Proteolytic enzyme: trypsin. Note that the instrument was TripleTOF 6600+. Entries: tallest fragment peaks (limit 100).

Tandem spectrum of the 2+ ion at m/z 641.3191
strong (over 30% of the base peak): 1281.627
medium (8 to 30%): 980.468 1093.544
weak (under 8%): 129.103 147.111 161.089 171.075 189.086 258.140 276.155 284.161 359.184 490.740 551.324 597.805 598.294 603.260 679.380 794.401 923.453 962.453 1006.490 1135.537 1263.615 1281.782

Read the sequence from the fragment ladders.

The precursor sits at m/z 641.3191 with charge 2+, so the neutral mass is 1280.624 Da.

y fragments, read from the C-terminus, starting with one water and one proton (19.018):
y1 147.111: +128.093 = K
y2 276.155: +129.044 = E
y4 551.324: +275.169 = possibly F + K (order not shown)
y5 679.380: +128.056 = Q
y6 794.401: +115.021 = D
y7 923.453: +129.052 = E
y8 980.468: +57.015 = G
y9 1093.544: +113.076 = L/I
Mass difference, last y ion to MH+: 188.09 = possibly S + T (order not shown)

b ladder from the N-terminus, baseline proton = 1.007:
b2 189.086: +188.079 = possibly G + M, or S + T (order not shown)
b(n) 603.260: +414.174 = residues left unassigned
b(n) 1006.490: +403.230 = residues left unassigned
b(n) 1135.537: +129.047 = E
Step from the final b ion to the whole peptide (MH+ - H2O): 128.08 = K

The steps fix {188.079}LGEDQ{275.169}EK, where a mass stands for residues that they leave open. Each L may be isoleucine.

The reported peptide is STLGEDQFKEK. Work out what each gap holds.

ST weighs 188.080, for the gap of 188.079.
FK weighs 275.163, for the gap of 275.169.
The whole peptide comes to 1280.625 Da, against 1280.624 measured.

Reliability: 0.99
Matched peaks: 129.103 (y1-H2O), 147.111 (y1), 161.089 (a2), 171.075 (b2-H2O), 189.086 (b2), 258.140 (y2-H2O), 276.155 (y2), 284.161 (b3-H2O), 490.740 (y8^2), 551.324 (y4), 597.805 (y10^2), 603.260 (b6), 679.380 (y5), 794.401 (y6), 923.453 (y7), 962.453 (y8-H2O), 980.468 (y8), 1006.490 (b9), 1093.544 (y9), 1135.537 (b10), 1281.627 (prec)